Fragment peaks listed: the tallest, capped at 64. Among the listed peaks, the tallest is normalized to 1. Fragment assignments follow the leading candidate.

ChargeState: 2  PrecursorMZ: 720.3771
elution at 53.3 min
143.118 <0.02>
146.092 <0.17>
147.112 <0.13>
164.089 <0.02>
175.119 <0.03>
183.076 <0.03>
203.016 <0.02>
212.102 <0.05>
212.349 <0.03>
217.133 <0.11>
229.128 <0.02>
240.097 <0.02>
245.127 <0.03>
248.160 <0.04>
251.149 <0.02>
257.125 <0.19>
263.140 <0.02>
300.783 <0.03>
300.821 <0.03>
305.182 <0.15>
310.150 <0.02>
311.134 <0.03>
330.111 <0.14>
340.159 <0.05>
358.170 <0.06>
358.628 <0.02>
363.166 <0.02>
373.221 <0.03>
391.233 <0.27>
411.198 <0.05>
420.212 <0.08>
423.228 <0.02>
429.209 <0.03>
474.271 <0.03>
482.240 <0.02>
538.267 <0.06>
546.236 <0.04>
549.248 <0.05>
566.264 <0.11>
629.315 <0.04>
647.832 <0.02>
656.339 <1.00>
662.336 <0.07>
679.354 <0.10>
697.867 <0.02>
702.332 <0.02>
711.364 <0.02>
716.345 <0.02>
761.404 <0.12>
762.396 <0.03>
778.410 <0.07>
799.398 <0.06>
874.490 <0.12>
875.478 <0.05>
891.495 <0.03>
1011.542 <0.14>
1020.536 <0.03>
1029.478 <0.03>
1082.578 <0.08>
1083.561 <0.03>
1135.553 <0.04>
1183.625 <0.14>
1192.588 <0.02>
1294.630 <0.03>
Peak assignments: y1 +K = 147.112, y2 +T = 248.160, y3 +G = 305.182, y4 +D = 420.212, y5 +E = 549.248, y6 +L = 662.336, y7 +V = 761.404, y8 +I = 874.490, y9 +H = 1011.542, y10 +A = 1082.578, y11 +T = 1183.625, y12++ +Q = 656.339, b2 +[Carbamidomethyl]-AQ = 257.125, b3 +T = 358.170, b4 +A = 429.209, b5 +H = 566.264, b6 +I = 679.354, b7 +V = 778.410, b8 +L = 891.495, b9 +E = 1020.536, b10 +D = 1135.553, b11 +G = 1192.588, y12-NH3++ = 647.832, b2-NH3 = 240.097, b3-H2O = 340.159, b4-H2O = 411.198, a2 = 229.128, a5 = 538.267, precursor-H2O++ = 711.364, internal HI = 251.149, internal TAH = 310.150
ID: [Carbamidomethyl]-AQTAHIVLEDGTK - 0.80
Observed mass: 1438.740 Da

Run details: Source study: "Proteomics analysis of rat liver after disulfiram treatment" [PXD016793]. The sample is from Rattus norvegicus. Experimental condition: strain: Sprague-Dawley; material: liver; treatment: none (standard diet alone); dose: 0 mg/kg body weight; medium: standard diet; time: 12 weeks. Digestion enzyme: trypsin. Precursors were fragmented using HCD; instrument: Q Exactive.